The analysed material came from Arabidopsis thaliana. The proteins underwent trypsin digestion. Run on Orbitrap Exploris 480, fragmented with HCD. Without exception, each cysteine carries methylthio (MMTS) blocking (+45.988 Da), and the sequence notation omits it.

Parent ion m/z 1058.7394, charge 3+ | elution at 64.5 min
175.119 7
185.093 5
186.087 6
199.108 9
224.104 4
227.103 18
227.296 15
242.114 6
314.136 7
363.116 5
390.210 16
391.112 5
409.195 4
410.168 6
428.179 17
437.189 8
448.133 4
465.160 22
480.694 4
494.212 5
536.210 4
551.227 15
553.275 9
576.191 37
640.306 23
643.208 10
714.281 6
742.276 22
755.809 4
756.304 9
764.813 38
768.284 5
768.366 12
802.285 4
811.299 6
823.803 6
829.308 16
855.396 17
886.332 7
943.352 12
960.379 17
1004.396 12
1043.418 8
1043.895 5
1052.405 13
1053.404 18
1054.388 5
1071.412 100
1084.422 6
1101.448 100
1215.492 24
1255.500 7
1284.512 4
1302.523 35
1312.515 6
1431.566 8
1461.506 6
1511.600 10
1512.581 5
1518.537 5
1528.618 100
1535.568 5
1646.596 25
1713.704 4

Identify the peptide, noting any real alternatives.
GGQGHGCVSGGQPSGCGQPESNPCSQSYSQR (confidence 99%)

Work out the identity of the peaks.
  175.119 y1
  185.093 internal PS
  186.087 internal GQ
  199.108 internal PE-CO
  224.104 internal PSG-H2O
  227.103 internal PE
  242.114 internal PSG
  314.136 internal PES
  390.210 y3
  391.112 internal PSGC
  409.195 a5
  428.179 internal PESN
  437.189 b5
  448.133 internal SNPC
  494.212 b6
  536.210 b12++
  551.227 y9++
  553.275 y4
  576.191 internal PSGCGQ
  640.306 y5
  643.208 b7
  714.281 a8
  742.276 b8
  755.809 y13-H2O++
  756.304 y13-NH3++
  764.813 y13++
  768.366 y6
  811.299 b9-H2O
  823.803 b18++
  829.308 b9
  855.396 y7
  886.332 b10
  943.352 b11
  1004.396 y8
  1043.418 a12
  1043.895 y19-NH3++
  1052.405 y19++
  1053.404 b12-H2O
  1054.388 b12-NH3
  1071.412 b12
  1084.422 y9-NH3
  1101.448 y9
  1215.492 y10
  1255.500 b14
  1284.512 y11-H2O
  1302.523 y11
  1312.515 b15
  1431.566 y12
  1461.506 b16
  1511.600 y13-NH3
  1518.537 b17
  1528.618 y13
  1646.596 b18
  1713.704 y15

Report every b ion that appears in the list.
b5, b6, b7, b8, b9, b10, b11, b12, b14, b15, b16, b17 and b18.